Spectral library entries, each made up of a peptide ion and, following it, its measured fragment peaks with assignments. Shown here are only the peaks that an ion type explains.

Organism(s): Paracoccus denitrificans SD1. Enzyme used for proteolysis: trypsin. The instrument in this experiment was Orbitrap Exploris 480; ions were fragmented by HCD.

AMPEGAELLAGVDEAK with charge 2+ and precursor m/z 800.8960
129.10 24 y1-H2O
147.11 11 y1
175.09 21 a2
199.11 26 int. PE-CO
218.15 13 y2
227.10 44 int. PE
284.12 16 int. PEG
355.16 13 int. PEGA
462.22 10 y4
484.20 17 int. PEGAE
597.29 18 int. PEGAEL
618.31 28 y6
689.35 39 y7
699.86 100 y14 2+
915.52 25 y9
1044.56 19 y10
1115.60 8 y11
1172.62 43 y12
1301.66 13 y13
1398.71 19 y14
Est. probability: 99%

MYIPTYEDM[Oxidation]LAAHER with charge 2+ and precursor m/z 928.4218
136.08 6 imm(Y)
171.11 7 int. PT-CO
175.12 11 y1
181.10 7 int. PT-H2O
199.11 15 int. PT
267.12 67 a2
295.11 97 b2
304.16 6 y2
408.19 9 b3
441.22 10 y3
491.21 5 int. PTYE
512.26 13 y4
583.30 15 y5
606.24 8 int. PTYED
625.78 10 y10 2+
676.30 7 y11 2+
676.80 7 y11 2+ iso1
692.83 38 y12-CH4SO 2+
696.37 6 y6
715.82 8 y12-H2O 2+
724.83 100 y12 2+
749.37 6 y13-CH4SO 2+
779.42 10 y7-CH4SO
781.37 12 y13 2+
843.42 10 y7
894.44 7 y8-CH4SO
958.44 12 y8
1023.48 10 y9-CH4SO
1087.48 13 y9
1186.55 11 y10-CH4SO
1250.54 14 y10
1287.60 6 y11-CH4SO
1351.60 12 y11
1384.65 62 y12-CH4SO
1430.64 4 y12-H2O
1448.65 74 y12
Est. probability: 99%